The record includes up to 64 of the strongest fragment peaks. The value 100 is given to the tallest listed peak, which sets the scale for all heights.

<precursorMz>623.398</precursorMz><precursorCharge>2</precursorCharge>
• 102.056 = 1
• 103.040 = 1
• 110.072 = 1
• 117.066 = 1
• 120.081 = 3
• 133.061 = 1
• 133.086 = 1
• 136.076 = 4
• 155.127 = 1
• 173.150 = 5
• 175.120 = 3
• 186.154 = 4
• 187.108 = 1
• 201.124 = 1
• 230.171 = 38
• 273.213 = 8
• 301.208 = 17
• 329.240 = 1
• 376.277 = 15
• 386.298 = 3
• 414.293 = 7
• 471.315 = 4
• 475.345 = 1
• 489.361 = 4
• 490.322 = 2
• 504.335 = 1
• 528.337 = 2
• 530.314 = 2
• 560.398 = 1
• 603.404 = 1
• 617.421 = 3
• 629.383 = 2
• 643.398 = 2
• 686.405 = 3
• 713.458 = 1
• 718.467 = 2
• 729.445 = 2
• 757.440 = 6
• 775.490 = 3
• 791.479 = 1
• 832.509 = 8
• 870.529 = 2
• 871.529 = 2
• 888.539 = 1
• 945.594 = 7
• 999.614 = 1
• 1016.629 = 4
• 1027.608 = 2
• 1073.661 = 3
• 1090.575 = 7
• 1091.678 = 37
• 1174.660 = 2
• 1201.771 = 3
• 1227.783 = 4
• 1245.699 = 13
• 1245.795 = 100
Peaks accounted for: 376.277 [y1 +K(+229.16)], 489.361 [y2 +L], 560.398 [y3 +A], 617.421 [y4 +G], 718.467 [y5 +T], 775.490 [y6 +G], 832.509 [y7 +G], 945.594 [y8 +L], 301.208 [b1 +(+229.16)-A], 414.293 [b2 +L], 471.315 [b3 +G], 528.337 [b4 +G], 629.383 [b5 +T], 686.405 [b6 +G], 757.440 [b7 +A], 870.529 [b8 +L], 273.213 [a1], 386.298 [a2], 729.445 [a7], 1245.795 [prec], 230.171 [tag ion], 871.529 [b8 13C]
Peptide call: (+229.16)-ALGGTGALK(+229.16)
How sure: 99%
Modifications: a TMT 6/10/11-plex tag on the N-terminus and a TMT 6/10/11-plex tag on K9
Elemental formula: C50[13C]8H102N12[15N]2O15
Theoretical neutral mass: 1244.7858 Da
Explained intensity: 67%
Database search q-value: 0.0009
Species: Cupriavidus necator
Order not shown by the fragments: none

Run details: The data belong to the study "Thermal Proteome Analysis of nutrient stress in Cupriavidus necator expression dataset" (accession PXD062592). The sample originates from Cupriavidus necator H16. The study examines how Cupriavidus necator H16 responds to nitrogen limitation, which induces PHA bioplastic production. Cells were grown 48 h in minimal gluconate medium with full or limited ammonium. They were compared by expression proteomics and by TMT-labelled thermal proteome profiling of intact cells across a heat gradient. Enzyme: trypsin. The peptides were measured on Q Exactive. The peak lists were processed by MaxQuant, which moves fragments of known charge to their 1+ m/z.